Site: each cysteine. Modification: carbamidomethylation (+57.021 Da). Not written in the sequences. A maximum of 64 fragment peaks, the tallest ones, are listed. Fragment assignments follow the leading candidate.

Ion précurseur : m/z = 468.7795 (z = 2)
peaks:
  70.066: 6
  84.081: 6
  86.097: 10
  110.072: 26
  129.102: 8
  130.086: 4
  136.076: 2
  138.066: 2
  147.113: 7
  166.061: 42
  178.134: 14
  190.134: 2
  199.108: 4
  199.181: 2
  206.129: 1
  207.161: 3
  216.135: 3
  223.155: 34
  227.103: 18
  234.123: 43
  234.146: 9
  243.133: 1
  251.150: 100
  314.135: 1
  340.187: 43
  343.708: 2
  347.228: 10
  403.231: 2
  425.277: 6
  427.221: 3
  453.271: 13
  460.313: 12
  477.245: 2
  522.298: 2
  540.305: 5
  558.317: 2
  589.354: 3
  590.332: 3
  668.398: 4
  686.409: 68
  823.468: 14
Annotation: 147.113 [y1 +K], 234.146 [y2 +S], 347.228 [y3 +L], 460.313 [y4 +L], 589.354 [y5 +E], 686.409 [y6 +P], 343.708 [y6++], 823.468 [y7 +H], 251.150 [b2 +LH], 477.245 [b4 +PE], 590.332 [b5 +L], 129.102 [y1-H2O], 130.086 [y1-NH3], 216.135 [y2-H2O], 668.398 [y6-H2O], 403.231 [y7-H2O++], 223.155 [a2], 199.108 [PE-CO internal], 227.103 [PE internal], 243.133 [EL internal], 340.187 [PEL internal], 453.271 [PELL internal], 540.305 [PELLS internal], 70.066 [immonium P], 84.081 [immonium K-NH3], 86.097 [immonium L/I], 110.072 [immonium H]
Ranking:
  LHPELLSK (prob. 0.99)
Molecular formula: C43H73N11O12
Error: +0.5 ppm
Matched intensity: 77%
Bond coverage: 7 of 7
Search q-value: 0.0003
From protein: Fructose-bisphosphate aldolase (BJF96_g46, A0A2J8D910)
Location: 239-246
Taxon: Verticillium dahliae
Residues whose order the peaks leave open: none

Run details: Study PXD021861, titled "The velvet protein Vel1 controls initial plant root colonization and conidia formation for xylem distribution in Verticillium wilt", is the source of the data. Organism: Verticillium dahliae JR2. The sample: strain: JR2; material: mycelium; medium: potato dextrose medium; time: 72 h growth; extract: GFP-Trap affinity pull-down. The proteins had been digested by trypsin. Data were collected on Q Exactive HF. Multiply charged fragments may be listed at their singly charged m/z, since the data were charge-deconvoluted.